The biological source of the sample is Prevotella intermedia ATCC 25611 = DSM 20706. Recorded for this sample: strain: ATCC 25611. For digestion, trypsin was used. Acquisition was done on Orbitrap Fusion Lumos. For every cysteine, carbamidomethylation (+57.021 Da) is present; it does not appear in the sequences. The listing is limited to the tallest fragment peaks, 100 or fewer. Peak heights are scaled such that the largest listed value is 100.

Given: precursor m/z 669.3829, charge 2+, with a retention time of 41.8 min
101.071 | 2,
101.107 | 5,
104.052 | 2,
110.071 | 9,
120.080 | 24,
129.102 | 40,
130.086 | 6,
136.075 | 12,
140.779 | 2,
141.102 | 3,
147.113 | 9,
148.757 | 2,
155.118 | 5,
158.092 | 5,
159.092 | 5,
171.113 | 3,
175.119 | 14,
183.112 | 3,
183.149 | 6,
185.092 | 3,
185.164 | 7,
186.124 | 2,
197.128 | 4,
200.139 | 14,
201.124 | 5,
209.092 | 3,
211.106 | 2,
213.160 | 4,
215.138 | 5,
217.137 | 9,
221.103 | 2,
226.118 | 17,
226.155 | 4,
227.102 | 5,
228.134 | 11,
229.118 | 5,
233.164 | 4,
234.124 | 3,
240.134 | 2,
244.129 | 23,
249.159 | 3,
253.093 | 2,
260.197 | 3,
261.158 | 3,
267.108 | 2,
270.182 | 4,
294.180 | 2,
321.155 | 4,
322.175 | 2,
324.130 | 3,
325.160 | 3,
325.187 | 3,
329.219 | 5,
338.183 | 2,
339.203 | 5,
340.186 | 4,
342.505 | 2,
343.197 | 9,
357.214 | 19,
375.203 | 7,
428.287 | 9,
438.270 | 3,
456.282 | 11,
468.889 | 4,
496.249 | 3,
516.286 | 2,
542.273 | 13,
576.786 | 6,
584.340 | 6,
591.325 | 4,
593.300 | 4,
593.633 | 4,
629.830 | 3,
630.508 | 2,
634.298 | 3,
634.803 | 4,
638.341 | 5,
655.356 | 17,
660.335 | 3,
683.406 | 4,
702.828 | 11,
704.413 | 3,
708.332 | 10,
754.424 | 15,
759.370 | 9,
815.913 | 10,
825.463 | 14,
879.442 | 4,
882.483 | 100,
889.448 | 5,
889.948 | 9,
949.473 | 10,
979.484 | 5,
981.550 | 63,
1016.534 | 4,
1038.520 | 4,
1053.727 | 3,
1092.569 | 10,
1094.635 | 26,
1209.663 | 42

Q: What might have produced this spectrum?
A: KDIVGAVIGFYR, 99%

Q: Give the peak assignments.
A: 175.119 [y_1 +R] | 338.183 [y_2 +Y] | 542.273 [y_4 +GF] | 655.356 [y_5 +I] | 754.424 [y_6 +V] | 825.463 [y_7 +A] | 882.483 [y_8 +G] | 981.550 [y_9 +V] | 1094.635 [y_10 +I] | 1209.663 [y_11 +D] | 244.129 [b_2 +KD] | 357.214 [b_3 +I] | 456.282 [b_4 +V] | 584.340 [b_6 +GA] | 683.406 [b_7 +V] | 158.092 [y_1-NH3] | 321.155 [y_2-NH3] | 226.118 [b_2-H2O] | 227.102 [b_2-NH3] | 339.203 [b_3-H2O] | 340.186 [b_3-NH3] | 438.270 [b_4-H2O] | 101.107 [a_1] | 329.219 [a_3] | 428.287 [a_4] | 171.113 [internal AV] | 185.164 [internal IV-CO] | 201.124 [internal DI-CO] | 213.160 [internal IV] | 228.134 [internal VGA] | 229.118 [internal DI] | 270.182 [internal IVG] | 120.080 [imm. F] | 136.075 [imm. Y]

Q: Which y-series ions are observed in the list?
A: y1, y2, y4, y5, y6, y7, y8, y9, y10 and y11.

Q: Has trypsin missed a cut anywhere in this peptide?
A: Yes, 1; the enzyme did not cut after K1.

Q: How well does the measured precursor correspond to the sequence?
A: The error is +0.7 ppm relative to the theoretical m/z of 669.3824.